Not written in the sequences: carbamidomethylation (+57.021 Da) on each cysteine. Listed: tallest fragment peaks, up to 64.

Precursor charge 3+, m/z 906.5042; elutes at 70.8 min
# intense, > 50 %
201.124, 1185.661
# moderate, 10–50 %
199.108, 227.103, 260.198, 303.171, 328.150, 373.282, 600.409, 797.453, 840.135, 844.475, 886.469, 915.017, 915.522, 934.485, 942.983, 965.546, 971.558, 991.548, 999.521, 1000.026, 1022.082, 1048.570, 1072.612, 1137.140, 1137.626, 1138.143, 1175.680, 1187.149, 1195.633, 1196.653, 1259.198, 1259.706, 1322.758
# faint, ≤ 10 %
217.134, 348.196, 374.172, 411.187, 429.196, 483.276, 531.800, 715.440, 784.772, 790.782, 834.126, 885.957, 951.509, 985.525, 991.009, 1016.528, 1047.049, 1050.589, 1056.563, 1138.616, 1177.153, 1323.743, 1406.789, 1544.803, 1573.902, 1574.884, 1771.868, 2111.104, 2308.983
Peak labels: 260.198 = y2+ +LK, 373.282 = y3+ +L, 600.409 = y5+ +NL, 715.440 = y6+ +D, 844.475 = y7+ +E, 991.548 = y8+ +F, 1048.570 = y9+ +G, 1195.633 = y10+ +F, 915.017 = y16++, 971.558 = y17++ +I, 1022.082 = y18++ +T, 1072.612 = y19++ +T, 1137.140 = y20++ +E, 1185.661 = y21++ +P, 1259.198 = y22++ +F, 201.124 = b2+ +SL, 348.196 = b3+ +F, 1177.153 = y21-NH3++, 199.108 = internal-PE-CO, 227.103 = internal-PE, 328.150 = internal-PET, 374.172 = internal-FPE, 429.196 = internal-PETT, 915.522 = y16++ iso1, 1259.706 = y22++ iso1
Proposed peptides: {"SLFPETTIVRPAPIFGFEDNLLLK": 0.99}
Modified residues: none
Monoisotopic mass: 2716.4840 Da
Mass error: +2.5 ppm
Bonds covered: 15 of 23
From protein: Protein-lysine N-methyltransferase EFM5 (EFM5, A0A9N8RAT5)
Protein positions: 187-210

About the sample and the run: The sample is from Fusarium graminearum. The sample: extract: stress granule-enriched fraction. Cleavage enzyme: trypsin. The spectra were recorded on Q Exactive.